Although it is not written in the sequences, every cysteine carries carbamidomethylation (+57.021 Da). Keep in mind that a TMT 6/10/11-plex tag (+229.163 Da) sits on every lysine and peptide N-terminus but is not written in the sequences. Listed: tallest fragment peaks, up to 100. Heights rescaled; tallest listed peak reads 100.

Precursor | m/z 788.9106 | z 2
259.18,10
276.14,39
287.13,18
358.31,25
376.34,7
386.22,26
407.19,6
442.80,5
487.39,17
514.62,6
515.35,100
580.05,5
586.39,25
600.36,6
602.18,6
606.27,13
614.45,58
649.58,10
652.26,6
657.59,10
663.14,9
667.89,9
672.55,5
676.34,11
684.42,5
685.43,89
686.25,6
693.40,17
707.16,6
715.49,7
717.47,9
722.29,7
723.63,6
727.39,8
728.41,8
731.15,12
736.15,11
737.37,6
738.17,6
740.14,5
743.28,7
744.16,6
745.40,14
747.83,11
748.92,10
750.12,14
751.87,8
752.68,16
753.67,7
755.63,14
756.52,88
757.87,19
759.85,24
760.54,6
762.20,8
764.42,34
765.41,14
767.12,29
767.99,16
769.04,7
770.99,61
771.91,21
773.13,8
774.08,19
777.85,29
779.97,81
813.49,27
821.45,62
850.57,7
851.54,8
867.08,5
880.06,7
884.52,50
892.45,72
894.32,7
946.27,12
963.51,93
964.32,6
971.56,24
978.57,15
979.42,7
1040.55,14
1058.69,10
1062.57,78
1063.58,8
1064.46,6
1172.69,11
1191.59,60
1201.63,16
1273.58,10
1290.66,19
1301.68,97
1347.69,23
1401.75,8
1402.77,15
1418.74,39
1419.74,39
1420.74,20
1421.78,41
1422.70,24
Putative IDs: {"GVEVAAGASSGGETR": "near certain"}
PTMs: only the fixed ones
Calculated monoisotopic mass: 1575.8056 Da
Mass error: +0.7 ppm
Share of listed intensity explained: 62%
Bond coverage: 13 of 14
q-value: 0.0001
Source protein: Tumor necrosis factor receptor superfamily member 19L (RELT, Q969Z4)
Measured neutral mass: 1575.807 Da
Explained peaks: 259.18 a1 or y2-NH3; 276.14 y2; 287.13 b1; 358.31 a2; 386.22 b2; 487.39 a3; 515.35 b3; 586.39 a4; 606.27 y6; 614.45 b4; 676.34 y7-NH3; 685.43 b5; 686.25 b5 M+1; 693.40 y7; 728.41 a6; 756.52 b6; 764.42 y8; 765.41 y8 M+1; 779.97 parent-H2O²⁺; 813.49 b7; 821.45 y9; 884.52 b8; 892.45 y10; 963.51 y11; 964.32 y11 M+1; 971.56 b9; 1040.55 b10-H2O; 1058.69 b10; 1062.57 y12; 1063.58 y12 M+1; 1172.69 b12; 1191.59 y13; 1290.66 y14; 1301.68 b13; 1402.77 b14

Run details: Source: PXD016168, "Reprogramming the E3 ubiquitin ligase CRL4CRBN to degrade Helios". This sample is of Homo sapiens origin. Conditions of this sample: run type: fraction series; strain: Jurkat; material: cells; health: T-cell acute lymphoblastic leukemia cell line; time: 4 hours; tmt channels: vehicle (DMSO) x3, ALV1 1 µM, ALV2 1 µM; fraction: 10. Digestion of the proteins employed trypsin. The spectra come from Orbitrap Fusion Lumos, and fragmentation was by CID. Fragment masses are of low resolution, good to about 0.5 m/z.